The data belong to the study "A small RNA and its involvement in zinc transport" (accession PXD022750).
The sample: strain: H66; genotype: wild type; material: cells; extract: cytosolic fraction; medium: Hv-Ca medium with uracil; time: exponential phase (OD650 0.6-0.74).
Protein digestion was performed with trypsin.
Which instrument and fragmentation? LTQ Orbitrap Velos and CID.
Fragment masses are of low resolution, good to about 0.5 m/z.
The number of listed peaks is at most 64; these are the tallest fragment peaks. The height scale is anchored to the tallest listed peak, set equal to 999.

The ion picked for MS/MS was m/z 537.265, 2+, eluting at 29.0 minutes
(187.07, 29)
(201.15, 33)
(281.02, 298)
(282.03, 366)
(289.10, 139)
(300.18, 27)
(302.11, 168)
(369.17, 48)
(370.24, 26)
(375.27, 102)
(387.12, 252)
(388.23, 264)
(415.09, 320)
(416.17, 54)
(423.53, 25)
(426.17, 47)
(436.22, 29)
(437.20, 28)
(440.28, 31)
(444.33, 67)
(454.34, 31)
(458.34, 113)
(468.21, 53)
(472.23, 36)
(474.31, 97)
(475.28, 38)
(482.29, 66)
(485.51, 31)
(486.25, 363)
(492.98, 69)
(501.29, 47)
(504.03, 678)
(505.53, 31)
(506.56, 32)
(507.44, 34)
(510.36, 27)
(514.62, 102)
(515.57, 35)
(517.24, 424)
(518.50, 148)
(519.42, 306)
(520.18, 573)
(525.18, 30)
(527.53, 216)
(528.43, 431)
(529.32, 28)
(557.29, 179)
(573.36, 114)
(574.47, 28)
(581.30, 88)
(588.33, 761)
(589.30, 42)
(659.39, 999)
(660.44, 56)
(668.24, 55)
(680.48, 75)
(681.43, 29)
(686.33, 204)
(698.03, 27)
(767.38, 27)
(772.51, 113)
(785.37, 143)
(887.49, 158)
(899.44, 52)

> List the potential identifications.
GEDIAAEVNR
P(correct): 0.99
Other candidates: n/a

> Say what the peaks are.
187.07 = b2, 289.10 = y2, 302.11 = b3, 387.12 = a4 or y7++, 388.23 = y3, 415.09 = b4, 416.17 = b4 iso1, 444.33 = y8++, 468.21 = b5-H2O, 486.25 = b5, 517.24 = y4, 528.43 = precursor-H2O++, 557.29 = b6, 588.33 = y5, 589.30 = y5 iso1, 659.39 = y6, 660.44 = y6 iso1, 668.24 = b7-H2O, 686.33 = b7, 767.38 = b8-H2O, 772.51 = y7, 785.37 = b8, 887.49 = y8, 899.44 = b9

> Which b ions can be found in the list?
b2, b3, b4, b5, b6, b7, b8 and b9.